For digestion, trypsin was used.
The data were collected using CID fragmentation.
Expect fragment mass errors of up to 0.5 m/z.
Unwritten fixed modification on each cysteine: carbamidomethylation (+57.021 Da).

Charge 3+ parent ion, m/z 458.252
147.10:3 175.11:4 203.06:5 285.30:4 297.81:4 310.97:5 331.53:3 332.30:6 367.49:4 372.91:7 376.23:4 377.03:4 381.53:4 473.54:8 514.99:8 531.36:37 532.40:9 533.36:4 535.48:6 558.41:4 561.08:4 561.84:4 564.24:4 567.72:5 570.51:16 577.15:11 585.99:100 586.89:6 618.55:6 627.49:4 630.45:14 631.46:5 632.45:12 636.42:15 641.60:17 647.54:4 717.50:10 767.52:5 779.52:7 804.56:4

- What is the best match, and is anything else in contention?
  * TTTHQSSVSVVVK [0.99]

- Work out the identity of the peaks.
  147.10 [y1], 531.36 [y5], 630.45 [y6], 717.50 [y7], 804.56 [y8], 535.48 [y10++], 585.99 [y11++], 636.42 [y12++], 203.06 [b2], 285.30 [b5++], 514.99 [b10++], 564.24 [b11++], 175.11 [a2], 577.15 [y11-H2O++ or y11-NH3++], 532.40 [y5 13C], 631.46 [y6 13C]

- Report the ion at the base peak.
  The ion y11++ accounts for m/z 585.99: the last 11 residues (THQSSVSVVVK), charge 2+.